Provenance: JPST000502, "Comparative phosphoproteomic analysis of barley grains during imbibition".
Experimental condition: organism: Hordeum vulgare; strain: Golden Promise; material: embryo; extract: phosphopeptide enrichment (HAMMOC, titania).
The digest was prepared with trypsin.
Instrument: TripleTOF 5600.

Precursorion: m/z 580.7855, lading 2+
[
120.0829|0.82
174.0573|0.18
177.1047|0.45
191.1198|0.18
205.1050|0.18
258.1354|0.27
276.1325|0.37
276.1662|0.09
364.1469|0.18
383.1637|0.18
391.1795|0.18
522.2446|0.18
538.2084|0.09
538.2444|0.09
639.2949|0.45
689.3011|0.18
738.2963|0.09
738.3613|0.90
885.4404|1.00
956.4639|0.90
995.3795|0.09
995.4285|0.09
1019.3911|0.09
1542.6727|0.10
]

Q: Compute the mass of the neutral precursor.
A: By the relation M = (m/z − 1.00728) × 2, M is 1159.556 Da.

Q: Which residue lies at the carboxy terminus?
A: Lysine, K.

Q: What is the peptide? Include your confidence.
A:
1) GFAFVTFDEK	99%

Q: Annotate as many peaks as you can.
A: 391.1795 [y3], 538.2444 [y4], 639.2949 [y5], 738.3613 [y6], 956.4639 [y8], 276.1325 [b3], 364.1469 [internal TFD]

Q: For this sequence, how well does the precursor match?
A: m/z calculated: 580.7848. Resulting error: +1.3 ppm.